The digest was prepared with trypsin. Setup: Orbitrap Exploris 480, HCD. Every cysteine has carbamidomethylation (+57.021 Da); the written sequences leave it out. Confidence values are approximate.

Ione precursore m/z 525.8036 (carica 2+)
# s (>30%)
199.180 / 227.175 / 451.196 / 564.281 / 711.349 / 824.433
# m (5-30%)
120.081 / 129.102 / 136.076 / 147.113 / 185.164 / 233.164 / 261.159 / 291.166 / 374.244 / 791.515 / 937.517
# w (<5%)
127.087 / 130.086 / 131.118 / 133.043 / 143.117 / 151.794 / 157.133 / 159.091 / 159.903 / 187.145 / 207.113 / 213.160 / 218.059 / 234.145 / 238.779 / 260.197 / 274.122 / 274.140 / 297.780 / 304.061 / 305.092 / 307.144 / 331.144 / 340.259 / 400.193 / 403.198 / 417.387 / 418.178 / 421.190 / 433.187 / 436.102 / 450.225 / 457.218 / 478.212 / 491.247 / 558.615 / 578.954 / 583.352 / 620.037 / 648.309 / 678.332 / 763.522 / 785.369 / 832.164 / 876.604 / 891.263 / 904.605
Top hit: LLLFICGSK 99%
Molecular formula: C49H83N11O12S | Precursor mass error: -1.6 ppm | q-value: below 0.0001 | Order not shown by the fragments: none
Labelled peaks:
120.081 → imm(F)
129.102 → y1-H2O
130.086 → y1-NH3
133.043 → imm(C(cam))
147.113 → y1
199.180 → a2
218.059 → int(CG)
227.175 → b2
233.164 → int(LF-CO)
234.145 → y2
261.159 → int(LF)
274.122 → int(IC)
274.140 → y3-NH3
291.166 → y3
305.092 → int(CGS)
331.144 → int(ICG)
340.259 → b3
374.244 → int(LLF)
418.178 → int(ICGS)
421.190 → int(FIC)
433.187 → y4-H2O
451.196 → y4
478.212 → int(FICG)
564.281 → y5
711.349 → y6
824.433 → y7
937.517 → y8